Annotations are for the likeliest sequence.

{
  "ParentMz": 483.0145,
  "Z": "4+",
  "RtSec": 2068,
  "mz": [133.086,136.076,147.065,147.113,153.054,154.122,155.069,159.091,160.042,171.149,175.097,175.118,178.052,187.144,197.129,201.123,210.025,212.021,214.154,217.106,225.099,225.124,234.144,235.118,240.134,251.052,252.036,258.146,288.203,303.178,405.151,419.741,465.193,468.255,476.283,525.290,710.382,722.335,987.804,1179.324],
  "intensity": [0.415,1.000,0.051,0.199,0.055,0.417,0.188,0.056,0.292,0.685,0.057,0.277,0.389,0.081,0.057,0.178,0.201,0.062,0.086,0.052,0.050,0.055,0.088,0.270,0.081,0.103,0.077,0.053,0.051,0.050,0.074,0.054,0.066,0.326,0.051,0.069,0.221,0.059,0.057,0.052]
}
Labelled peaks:
147.113  y1
234.144  y2
468.255  y4
710.382  y6
419.741  y7++
476.283  y8++
136.076  immonium Y
Peptide call: YSKEELLDIKELPHSK
ID confidence: 0.90
Precursor error: +1.8 ppm | Explained intensity: 29% | Bonds covered: 6 of 15 | Order not fixed by the main ion series: Y1-D8, E11-L12, P13-H14

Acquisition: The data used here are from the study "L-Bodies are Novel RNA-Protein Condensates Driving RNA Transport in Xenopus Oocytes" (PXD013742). Species of origin: Xenopus laevis. The sample: material: oocyte lysate, cross-linked, size-exclusion void-volume fractions; time: stage II oocyte. Digestion protease: trypsin. The data come from Q Exactive.